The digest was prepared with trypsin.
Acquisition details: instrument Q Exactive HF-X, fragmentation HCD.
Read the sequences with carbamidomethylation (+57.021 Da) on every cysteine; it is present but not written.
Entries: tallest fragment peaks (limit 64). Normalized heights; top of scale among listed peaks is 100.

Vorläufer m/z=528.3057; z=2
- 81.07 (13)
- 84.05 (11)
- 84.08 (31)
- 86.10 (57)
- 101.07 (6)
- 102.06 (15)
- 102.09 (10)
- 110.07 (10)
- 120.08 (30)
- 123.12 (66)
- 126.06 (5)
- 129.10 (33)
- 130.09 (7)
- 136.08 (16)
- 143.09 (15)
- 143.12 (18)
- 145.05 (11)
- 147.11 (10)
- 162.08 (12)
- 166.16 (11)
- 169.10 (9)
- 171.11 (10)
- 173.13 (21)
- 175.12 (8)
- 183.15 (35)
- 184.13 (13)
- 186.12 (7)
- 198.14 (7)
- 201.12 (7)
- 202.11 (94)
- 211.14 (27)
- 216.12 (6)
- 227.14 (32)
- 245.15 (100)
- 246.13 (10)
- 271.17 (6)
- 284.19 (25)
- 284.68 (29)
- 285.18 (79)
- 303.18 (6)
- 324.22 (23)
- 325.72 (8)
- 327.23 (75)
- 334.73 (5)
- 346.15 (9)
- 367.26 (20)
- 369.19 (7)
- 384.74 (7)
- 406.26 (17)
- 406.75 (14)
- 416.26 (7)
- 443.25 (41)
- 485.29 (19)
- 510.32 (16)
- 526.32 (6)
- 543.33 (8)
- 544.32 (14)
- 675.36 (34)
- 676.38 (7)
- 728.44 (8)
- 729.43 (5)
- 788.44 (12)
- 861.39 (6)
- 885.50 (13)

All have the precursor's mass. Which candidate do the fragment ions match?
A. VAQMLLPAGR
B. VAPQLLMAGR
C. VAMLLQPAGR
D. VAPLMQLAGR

(D)
Totals of matched b and y ions: 5 for A, 6 for B, 5 for C and 9 for D.

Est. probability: 99%
Fragment matches:
84.05,immonium Q-17
86.10,immonium L/I
101.07,immonium Q
143.12,a2
171.11,b2
175.12,y1
303.18,y3
416.26,y4
443.25,y8^2
544.32,y5
675.36,y6
788.44,y7
885.50,y8